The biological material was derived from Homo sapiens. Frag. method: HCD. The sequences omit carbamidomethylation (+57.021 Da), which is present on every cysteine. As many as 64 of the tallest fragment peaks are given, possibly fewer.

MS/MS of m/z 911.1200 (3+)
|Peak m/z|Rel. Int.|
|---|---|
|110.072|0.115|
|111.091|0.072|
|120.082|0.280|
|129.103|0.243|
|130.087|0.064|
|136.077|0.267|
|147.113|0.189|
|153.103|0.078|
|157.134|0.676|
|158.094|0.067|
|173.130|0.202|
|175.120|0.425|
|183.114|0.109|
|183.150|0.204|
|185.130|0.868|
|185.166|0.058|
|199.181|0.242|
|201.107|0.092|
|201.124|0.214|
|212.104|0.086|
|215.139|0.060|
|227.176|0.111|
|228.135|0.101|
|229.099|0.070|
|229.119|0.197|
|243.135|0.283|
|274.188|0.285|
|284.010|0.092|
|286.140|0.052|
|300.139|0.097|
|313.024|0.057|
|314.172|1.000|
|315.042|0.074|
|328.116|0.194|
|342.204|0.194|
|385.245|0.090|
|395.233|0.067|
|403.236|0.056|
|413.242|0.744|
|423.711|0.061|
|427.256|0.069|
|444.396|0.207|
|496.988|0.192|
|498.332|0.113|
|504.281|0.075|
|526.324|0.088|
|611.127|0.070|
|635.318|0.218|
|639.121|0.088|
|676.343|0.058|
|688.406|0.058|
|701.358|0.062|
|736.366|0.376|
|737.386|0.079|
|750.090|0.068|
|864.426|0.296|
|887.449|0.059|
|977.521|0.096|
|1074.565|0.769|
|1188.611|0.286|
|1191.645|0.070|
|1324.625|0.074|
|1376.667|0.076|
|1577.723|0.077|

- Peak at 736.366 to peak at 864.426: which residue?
  Gap: 128.060 | Match: glutamine (Q) | Residue mass: 128.059

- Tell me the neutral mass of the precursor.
  It is 2730.338 Da, since (m/z − 1.00728) × 3 gives that value.

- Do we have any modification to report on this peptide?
  None to report.

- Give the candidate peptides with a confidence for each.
  ALEVIPMALSENSGMNPIQTMTEVR, probability 99%

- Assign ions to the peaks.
  a(2)+ at 157.134 | y(1)-NH3+ at 158.094 | internal LS-CO at 173.130 | y(1)+ at 175.120 | internal LS-H2O at 183.114 | b(2)+ at 185.130 | internal PM-CO at 201.107 | internal LS at 201.124 | internal NP at 212.104 | internal LE-CO at 215.139 | internal PM at 229.099 | internal EV at 229.119 | internal LE at 243.135 | y(2)+ at 274.188 | internal PMA at 300.139 | b(3)+ at 314.172 | internal LEV at 342.204 | a(4)+ at 385.245 | b(4)-H2O+ at 395.233 | y(3)+ at 403.236 | b(4)+ at 413.242 | y(7)-H2O++ at 423.711 | a(5)+ at 498.332 | y(4)+ at 504.281 | b(5)+ at 526.324 | y(5)+ at 635.318 | y(6)+ at 736.366 | y(7)+ at 864.426 | y(24)+++ at 887.449 | y(8)+ at 977.521 | y(9)+ at 1074.565 | y(10)+ at 1188.611 | y(12)+ at 1376.667 | y(14)+ at 1577.723